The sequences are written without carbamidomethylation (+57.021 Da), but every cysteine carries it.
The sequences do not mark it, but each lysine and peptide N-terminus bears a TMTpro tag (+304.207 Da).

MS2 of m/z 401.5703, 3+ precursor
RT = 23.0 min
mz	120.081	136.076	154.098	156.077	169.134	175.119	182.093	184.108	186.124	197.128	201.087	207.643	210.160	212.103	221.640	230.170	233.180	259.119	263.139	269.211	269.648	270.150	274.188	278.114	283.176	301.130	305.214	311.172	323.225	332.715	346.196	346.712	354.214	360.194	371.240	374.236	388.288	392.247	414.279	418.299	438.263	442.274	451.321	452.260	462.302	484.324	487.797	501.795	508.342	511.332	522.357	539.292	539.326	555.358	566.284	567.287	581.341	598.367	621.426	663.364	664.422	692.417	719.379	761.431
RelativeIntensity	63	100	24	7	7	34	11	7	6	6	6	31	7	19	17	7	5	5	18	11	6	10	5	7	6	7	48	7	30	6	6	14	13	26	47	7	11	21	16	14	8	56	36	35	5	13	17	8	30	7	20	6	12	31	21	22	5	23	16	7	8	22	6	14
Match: HYNIPVR
How sure: near certain, 99%
Modifications: only the fixed ones | Theoretical neutral mass: 1201.6892 Da | Matched intensity: 38% | Order not fixed by the main ion series: none
Annotation: 175.119 [y_1]; 274.188 [y_2]; 371.240 [y_3]; 186.124 [y_3++]; 484.324 [y_4]; 598.367 [y_5]; 761.431 [y_6]; 442.274 [b_1]; 221.640 [b_1++]; 719.379 [b_3]; 360.194 [b_3++]; 354.214 [y_3-NH3]; 581.341 [y_5-NH3]; 414.279 [a_1]; 136.076 [immonium Y]; 305.214 [whole tag]

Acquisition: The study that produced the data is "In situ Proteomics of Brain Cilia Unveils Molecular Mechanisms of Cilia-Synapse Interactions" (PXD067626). Sample from Mus musculus. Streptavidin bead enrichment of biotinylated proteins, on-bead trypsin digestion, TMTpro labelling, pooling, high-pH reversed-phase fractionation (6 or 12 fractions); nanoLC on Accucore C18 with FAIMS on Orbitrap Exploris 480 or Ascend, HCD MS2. Conditions of this sample: extract: streptavidin-enriched biotinylated proteins; fraction: fraction 6. Cleaved with trypsin. How were the ions fragmented? By HCD.